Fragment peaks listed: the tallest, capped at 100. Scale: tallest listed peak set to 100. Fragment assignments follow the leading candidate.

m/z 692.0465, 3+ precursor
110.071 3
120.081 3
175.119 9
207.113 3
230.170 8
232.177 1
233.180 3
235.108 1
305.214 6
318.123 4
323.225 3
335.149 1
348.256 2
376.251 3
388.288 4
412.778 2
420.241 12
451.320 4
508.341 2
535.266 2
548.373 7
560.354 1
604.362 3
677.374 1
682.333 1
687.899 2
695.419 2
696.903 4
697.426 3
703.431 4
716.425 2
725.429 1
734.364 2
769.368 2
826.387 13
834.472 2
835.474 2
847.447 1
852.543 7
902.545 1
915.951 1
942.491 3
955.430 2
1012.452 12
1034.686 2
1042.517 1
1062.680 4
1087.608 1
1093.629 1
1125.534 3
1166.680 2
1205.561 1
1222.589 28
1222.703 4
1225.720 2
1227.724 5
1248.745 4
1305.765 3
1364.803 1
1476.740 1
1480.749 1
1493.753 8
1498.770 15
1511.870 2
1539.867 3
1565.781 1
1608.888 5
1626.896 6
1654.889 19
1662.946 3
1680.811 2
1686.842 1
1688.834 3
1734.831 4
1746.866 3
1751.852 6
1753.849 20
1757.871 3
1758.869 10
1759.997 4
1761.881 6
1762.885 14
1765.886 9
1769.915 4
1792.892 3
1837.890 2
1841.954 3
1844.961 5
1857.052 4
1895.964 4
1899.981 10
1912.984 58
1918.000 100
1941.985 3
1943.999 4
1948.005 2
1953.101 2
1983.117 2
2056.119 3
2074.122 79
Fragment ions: 120.081 -> imm. F, 175.119 -> y1+, 305.214 -> cleaved tag, 318.123 -> y2-NH3+, 335.149 -> y2+, 420.241 -> b1+, 535.266 -> y4+, 560.354 -> b5++, 682.333 -> y5+, 687.899 -> b8-H2O++, 696.903 -> b8++, 769.368 -> y6+, 826.387 -> y7+, 852.543 -> b2+, 955.430 -> y8+, 1012.452 -> y9+, 1034.686 -> a4+, 1062.680 -> b4+, 1125.534 -> y10+, 1205.561 -> y11-NH3+, 1222.589 -> y11+, 1248.745 -> b6+, 1305.765 -> b7+, 1511.870 -> a9+, 1539.867 -> b9+, 1608.888 -> b10-H2O+, 1626.896 -> b10+, 1654.889 -> y12+, 2074.122 -> precursor+
What it could be:
- (tmtpro)-DK(tmtpro)PLGEGSFSIC(cam)R (99%)
Modifications: a TMTpro tag on the N-terminus, a TMTpro tag on K2 and carbamidomethylation on C12; Matched intensity: 37%; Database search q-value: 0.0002; Organism: Rattus norvegicus; Order not fixed by the main ion series: none

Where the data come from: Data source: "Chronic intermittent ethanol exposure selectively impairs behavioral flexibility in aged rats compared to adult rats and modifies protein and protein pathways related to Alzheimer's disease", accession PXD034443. The sample derives from Rattus norvegicus. Sample conditions: material: hippocampus; time: young adult (8 weeks old at start); tmt mix: ethanol gavage and water gavage rats; fraction: 5. Protein cleavage by trypsin. The instrument was Q Exactive HF.